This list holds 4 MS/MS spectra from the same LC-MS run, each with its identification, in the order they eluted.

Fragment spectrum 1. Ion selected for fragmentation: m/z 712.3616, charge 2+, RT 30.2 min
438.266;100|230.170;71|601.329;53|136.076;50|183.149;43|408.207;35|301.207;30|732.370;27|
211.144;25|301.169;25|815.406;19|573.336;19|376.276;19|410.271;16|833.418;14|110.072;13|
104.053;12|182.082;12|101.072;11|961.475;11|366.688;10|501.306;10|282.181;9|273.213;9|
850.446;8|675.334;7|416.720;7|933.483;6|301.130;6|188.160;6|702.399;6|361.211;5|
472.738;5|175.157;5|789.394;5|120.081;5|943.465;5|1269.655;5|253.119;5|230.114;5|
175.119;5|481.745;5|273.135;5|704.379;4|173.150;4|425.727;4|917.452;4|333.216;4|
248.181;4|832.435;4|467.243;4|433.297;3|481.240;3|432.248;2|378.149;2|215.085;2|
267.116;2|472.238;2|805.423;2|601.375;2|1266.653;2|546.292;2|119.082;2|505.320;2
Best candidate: [TMT6plex]-AHYMTQPLAY
Probability correct: 0.99
Bonds covered: 8 of 9 | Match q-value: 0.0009
Explained peaks: 101.072 = Q immonium, 104.053 = M immonium, 110.072 = H immonium, 136.076 = Y immonium, 182.082 = y(1), 183.149 = int(PL-CO), 211.144 = int(PL), 230.114 = int(TQ), 230.170 = cleaved tag, 253.119 = y(2), 273.135 = int(HY-CO), 273.213 = a(1), 282.181 = int(PLA), 301.130 = int(HY), 301.207 = b(1), 408.207 = b(5)-H2O++, 410.271 = a(2), 438.266 = b(2), 472.238 = b(6)-H2O++, 481.240 = b(6)++, 573.336 = a(3), 601.329 = b(3), 675.334 = y(6)-NH3, 704.379 = a(4), 732.370 = b(4), 805.423 = a(5), 815.406 = b(5)-H2O, 833.418 = b(5), 933.483 = a(6), 943.465 = b(6)-H2O, 961.475 = b(6)

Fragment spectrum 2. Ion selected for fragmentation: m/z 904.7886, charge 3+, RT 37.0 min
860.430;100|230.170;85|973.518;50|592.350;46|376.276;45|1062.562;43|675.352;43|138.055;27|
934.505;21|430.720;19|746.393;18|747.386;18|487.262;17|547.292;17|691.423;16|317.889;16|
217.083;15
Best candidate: [TMT6plex]-TTDQANLMSDTAVAGANEVSEK[TMT6plex] at M+2
Probability correct: 0.90
Bonds covered: 10 of 21 | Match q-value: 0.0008
Explained peaks: 217.083 = int(TD), 230.170 = cleaved tag, 376.276 = y(1), 547.292 = b(3), 592.350 = y(3), 675.352 = b(4), 691.423 = y(4), 746.393 = b(5), 860.430 = b(6), 934.505 = y(6), 973.518 = b(7), 1062.562 = y(8)

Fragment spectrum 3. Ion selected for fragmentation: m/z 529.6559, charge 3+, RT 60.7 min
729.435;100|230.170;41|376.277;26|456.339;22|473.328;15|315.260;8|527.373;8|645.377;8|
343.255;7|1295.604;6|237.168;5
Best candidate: [TMT6plex]-LLASDVLDGPK[TMT6plex] at M+1
Probability correct: 0.99
Bonds covered: 7 of 10 | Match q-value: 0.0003
Explained peaks: 230.170 = cleaved tag, 237.168 = y(2)++, 315.260 = a(1), 343.255 = b(1), 376.277 = y(1), 456.339 = b(2), 473.328 = y(2), 527.373 = b(3), 645.377 = y(4), 729.435 = b(5)

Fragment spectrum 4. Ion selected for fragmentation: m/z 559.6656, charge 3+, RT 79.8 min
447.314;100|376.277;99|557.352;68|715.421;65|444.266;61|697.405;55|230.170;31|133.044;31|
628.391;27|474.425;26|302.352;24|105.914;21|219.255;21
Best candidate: [TMT6plex]-DVLASVC[Carbamidomethyl]AAIAK[TMT6plex] at M+1
Probability correct: 0.99
Bonds covered: 6 of 11 | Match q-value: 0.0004
Explained peaks: 133.044 = C(cam) immonium, 230.170 = cleaved tag, 376.277 = y(1), 444.266 = b(2), 447.314 = y(2), 557.352 = b(3), 628.391 = b(4), 697.405 = b(5)-H2O, 715.421 = b(5)

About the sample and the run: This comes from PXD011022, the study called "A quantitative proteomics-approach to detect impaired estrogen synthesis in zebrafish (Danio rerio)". Sample: Danio rerio. Peptides were produced with trypsin as the protease. The spectra were recorded on Q Exactive.